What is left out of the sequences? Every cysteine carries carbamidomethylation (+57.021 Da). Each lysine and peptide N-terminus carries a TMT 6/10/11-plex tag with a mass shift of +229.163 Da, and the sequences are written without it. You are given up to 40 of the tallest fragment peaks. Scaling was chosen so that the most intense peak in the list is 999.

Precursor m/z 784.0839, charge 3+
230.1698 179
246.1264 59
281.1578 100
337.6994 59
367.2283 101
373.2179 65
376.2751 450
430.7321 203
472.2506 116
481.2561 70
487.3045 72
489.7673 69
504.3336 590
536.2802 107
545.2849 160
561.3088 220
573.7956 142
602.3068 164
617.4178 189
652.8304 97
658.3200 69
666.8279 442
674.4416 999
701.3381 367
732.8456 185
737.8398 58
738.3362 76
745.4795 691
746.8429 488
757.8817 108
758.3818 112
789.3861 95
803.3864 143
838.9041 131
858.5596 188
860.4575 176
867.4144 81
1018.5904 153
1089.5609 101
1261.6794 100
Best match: HGHIADTQGGECLAGLQK, near certain, 99%
Modified residues: only the fixed ones
Calculated mass: 2349.2265 Da
Precursor mass error: +1.4 ppm
Share of listed intensity explained: 86%
Cleavages seen: 16 of 17
From protein: Threonine synthase (thrC, A0A6P1ZHD2)
Location: 367-384
Taxon: Oceanidesulfovibrio marinus
Precursor neutral mass: 2349.230 Da
Order taken from the database: G2-H3
Fragment ions:
intact tag: 230.1698
b3++: 281.1578
b4++: 337.6994
b1: 367.2283
b5++: 373.2179
y1: 376.2751
b6++: 430.7321
b7-H2O++: 472.2506
b7++: 481.2561
y2-NH3: 487.3045
y2: 504.3336
b8-H2O++: 536.2802
b8++: 545.2849
b3: 561.3088
b9++: 573.7956
b10++: 602.3068
y3: 617.4178
b11-NH3++: 658.3200
b11++: 666.8279
y4: 674.4416
b12-H2O++: 737.8398
b12-NH3++: 738.3362
y5: 745.4795
b12++: 746.8429
b13++: 803.3864
b14++: 838.9041
y6: 858.5596
b6: 860.4575
b15++: 867.4144
y7: 1018.5904
b8: 1089.5609
y10: 1261.6794

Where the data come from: Material from Oceanidesulfovibrio marinus was analysed. The sample: run type: fraction series; strain: CS1; material: cells. The peptides come from proteins digested with trypsin. MS instrument: Q Exactive Plus | fragmentation: HCD.